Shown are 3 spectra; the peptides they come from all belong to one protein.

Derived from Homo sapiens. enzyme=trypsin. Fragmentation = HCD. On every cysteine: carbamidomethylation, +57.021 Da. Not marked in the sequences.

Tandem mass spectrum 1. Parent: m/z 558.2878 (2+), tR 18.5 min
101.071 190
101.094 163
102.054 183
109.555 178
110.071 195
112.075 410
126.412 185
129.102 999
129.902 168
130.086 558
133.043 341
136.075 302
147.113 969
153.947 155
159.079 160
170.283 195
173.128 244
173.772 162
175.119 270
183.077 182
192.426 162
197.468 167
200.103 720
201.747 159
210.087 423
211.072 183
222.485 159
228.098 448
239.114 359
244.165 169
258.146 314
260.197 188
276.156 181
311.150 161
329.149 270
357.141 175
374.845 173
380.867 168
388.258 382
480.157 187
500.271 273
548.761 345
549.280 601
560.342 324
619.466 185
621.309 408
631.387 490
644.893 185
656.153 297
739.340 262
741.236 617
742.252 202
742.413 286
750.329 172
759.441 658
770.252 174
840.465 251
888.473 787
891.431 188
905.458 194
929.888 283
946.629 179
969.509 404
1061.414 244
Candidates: {"(ac)-NAEQAATQLK": "99%"}
Peak annotations: 147.113 y1, 260.197 y2, 388.258 y3, 560.342 y5, 631.387 y6, 759.441 y7, 888.473 y8, 228.098 b2, 357.141 b3, 129.102 y1-H2O, 130.086 y1-NH3, 742.413 y7-NH3, 210.087 b2-H2O, 211.072 b2-NH3, 200.103 a2, 329.149 a3, 549.280 precursor-H2O²⁺, 101.071 immonium Q, 102.054 immonium E

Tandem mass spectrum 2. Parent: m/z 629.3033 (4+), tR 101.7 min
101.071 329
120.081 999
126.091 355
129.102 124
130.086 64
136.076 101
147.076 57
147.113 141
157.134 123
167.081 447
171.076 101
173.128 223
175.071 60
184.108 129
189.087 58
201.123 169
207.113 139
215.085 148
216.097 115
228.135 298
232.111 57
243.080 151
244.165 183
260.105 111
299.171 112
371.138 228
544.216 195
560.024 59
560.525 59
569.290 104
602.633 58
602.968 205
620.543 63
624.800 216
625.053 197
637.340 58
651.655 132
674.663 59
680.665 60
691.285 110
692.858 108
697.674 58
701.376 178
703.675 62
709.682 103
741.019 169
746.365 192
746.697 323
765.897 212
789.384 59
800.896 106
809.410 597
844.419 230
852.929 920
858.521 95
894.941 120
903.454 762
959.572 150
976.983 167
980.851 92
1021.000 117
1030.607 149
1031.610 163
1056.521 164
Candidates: {"QMQSSFTSSEQELERLRSENK": "99%"}
Peak annotations: 147.113 y1, 637.340 y10²⁺, 701.376 y11²⁺, 765.897 y12²⁺, 809.410 y13²⁺, 852.929 y14²⁺, 903.454 y15²⁺, 602.633 y15³⁺, 976.983 y16²⁺, 651.655 y16³⁺, 680.665 y17³⁺, 709.682 y18³⁺, 260.105 b2, 129.102 y1-H2O, 130.086 y1-NH3, 692.858 y11-NH3²⁺, 800.896 y13-NH3²⁺, 844.419 y14-NH3²⁺, 894.941 y15-NH3²⁺, 243.080 b2-NH3, 371.138 b3-NH3, 544.216 b5-H2O, 691.285 b6-H2O, 101.071 a1, 232.111 a2, 624.800 precursor-H2O⁴⁺, 625.053 precursor-NH3⁴⁺, 147.076 int SS-CO, 171.076 int TS-H2O, 175.071 int SS, 189.087 int TS, 216.097 int QS, 120.081 immonium F

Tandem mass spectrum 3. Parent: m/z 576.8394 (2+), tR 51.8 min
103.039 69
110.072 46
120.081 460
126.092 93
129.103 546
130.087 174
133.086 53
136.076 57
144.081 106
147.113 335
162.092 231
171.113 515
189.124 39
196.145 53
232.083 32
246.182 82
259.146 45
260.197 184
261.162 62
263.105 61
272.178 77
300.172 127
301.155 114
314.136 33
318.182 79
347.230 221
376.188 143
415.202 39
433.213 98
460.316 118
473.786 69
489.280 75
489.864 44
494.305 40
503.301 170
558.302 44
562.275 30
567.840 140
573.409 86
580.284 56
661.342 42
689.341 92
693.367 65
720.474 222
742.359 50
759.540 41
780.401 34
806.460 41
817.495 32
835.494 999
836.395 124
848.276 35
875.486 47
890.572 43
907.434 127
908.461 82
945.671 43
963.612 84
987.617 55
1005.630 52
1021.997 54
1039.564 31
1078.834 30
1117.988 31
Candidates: {"(ac)-FKDFLLSLK": "99%"}
Peak annotations: 147.113 y1, 260.197 y2, 347.230 y3, 460.316 y4, 573.409 y5, 720.474 y6, 835.494 y7, 963.612 y8, 318.182 b2, 433.213 b3, 580.284 b4, 693.367 b5, 806.460 b6, 129.103 y1-H2O, 130.087 y1-NH3, 817.495 y7-H2O, 473.786 y8-NH3²⁺, 300.172 b2-H2O, 301.155 b2-NH3, 415.202 b3-H2O, 562.275 b4-H2O, 875.486 b7-H2O, 162.092 a1, 567.840 precursor-H2O²⁺, 261.162 int FL, 263.105 int DF, 376.188 int DFL, 120.081 immonium F

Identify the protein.
Kinectin (KTN1, Q86UP2).

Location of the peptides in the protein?
FKDFLLSLK (284-292), NAEQAATQLK (478-487), QMQSSFTSSEQELERLRSENK (1177-1197).

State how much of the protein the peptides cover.
40 of 1357 residues (3%).